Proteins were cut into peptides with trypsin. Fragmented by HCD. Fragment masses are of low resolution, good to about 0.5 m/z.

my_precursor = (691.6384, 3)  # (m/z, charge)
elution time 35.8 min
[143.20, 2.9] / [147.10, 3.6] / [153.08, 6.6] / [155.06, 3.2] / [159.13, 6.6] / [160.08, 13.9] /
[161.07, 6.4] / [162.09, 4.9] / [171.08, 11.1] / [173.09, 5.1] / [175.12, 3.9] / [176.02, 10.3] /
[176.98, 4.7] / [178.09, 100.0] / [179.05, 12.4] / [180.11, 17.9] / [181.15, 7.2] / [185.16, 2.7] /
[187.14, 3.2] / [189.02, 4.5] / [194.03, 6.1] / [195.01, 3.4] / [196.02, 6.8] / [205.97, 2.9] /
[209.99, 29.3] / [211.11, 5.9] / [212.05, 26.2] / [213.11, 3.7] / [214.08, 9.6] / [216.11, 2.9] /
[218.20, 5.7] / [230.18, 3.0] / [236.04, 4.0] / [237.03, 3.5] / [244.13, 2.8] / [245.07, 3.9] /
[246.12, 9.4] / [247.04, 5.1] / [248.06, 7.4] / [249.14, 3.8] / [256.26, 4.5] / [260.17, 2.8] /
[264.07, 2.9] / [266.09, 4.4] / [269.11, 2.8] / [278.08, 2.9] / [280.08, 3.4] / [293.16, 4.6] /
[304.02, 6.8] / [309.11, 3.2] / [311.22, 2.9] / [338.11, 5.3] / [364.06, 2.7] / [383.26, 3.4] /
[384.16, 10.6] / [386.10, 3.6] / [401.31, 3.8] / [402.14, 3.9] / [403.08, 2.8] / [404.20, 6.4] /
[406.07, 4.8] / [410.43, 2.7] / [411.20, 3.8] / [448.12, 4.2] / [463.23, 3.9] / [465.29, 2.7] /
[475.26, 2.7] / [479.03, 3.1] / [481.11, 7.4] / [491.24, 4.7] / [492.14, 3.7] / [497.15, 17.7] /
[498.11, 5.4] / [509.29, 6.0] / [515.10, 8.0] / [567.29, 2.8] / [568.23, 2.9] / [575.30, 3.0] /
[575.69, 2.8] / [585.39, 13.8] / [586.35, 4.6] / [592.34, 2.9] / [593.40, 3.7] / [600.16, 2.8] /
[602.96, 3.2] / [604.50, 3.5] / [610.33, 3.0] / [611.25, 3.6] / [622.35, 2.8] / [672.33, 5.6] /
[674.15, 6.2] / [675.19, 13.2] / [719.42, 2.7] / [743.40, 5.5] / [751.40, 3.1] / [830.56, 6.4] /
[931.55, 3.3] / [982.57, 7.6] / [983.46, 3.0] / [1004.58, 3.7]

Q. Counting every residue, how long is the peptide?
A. 18 residues.

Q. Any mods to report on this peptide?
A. Yes. To report: carbamidomethylation on C7 and carbamidomethylation on C9.

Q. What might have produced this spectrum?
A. LEEHLEC[Carbamidomethyl]AC[Carbamidomethyl]TSASPSPER, 0.99

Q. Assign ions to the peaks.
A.
* 175.12 = y1+
* 401.31 = y3+
* 585.39 = y5+
* 672.33 = y6+
* 743.40 = y7+
* 830.56 = y8+
* 931.55 = y9+
* 509.29 = b4+
* 751.40 = b6+
* 982.57 = b8+
* 384.16 = y3-NH3+
* 586.35 = y5+ isotope
* 983.46 = b8+ isotope

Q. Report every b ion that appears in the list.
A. b4, b6 and b8.

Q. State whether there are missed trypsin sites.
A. The peptide contains none.